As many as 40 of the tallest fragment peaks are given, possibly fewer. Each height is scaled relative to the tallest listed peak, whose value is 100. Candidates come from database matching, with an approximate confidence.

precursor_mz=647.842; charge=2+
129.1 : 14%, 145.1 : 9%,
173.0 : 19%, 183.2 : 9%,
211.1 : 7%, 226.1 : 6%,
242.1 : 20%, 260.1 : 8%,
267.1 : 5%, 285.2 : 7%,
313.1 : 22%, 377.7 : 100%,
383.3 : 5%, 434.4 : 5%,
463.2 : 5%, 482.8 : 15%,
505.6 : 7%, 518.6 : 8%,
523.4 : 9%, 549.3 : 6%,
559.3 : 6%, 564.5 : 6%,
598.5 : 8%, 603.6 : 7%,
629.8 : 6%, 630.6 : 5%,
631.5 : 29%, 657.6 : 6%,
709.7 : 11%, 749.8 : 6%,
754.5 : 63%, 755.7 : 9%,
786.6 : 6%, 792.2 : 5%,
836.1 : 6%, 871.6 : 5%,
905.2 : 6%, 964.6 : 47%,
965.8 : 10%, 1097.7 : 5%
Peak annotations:
- 377.7: y7++
- 754.5: y7
- 964.6: y9
- 313.1: b4-H2O
- 242.1: b3-H2O
- 173.0: b2
- 482.8: y9++
- 965.8: y9 isotope
- 145.1: a2
- 755.7: y7 isotope
- 523.4: b6-H2O
- 518.6: y10++
- 260.1: b3
- 434.4: y8++
Candidates: {"TASAPLPPQDAAR": "99%"}
Cleavages seen: 5 of 12
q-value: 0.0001
Precursor neutral mass: 1293.669 Da

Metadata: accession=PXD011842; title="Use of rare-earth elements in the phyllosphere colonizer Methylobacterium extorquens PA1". Biological source: Methylorubrum extorquens PA1. Proteins were digested with trypsin. Acquisition details: instrument Orbitrap Fusion, fragmentation HCD. Fragment masses are of low resolution, good to about 0.5 m/z.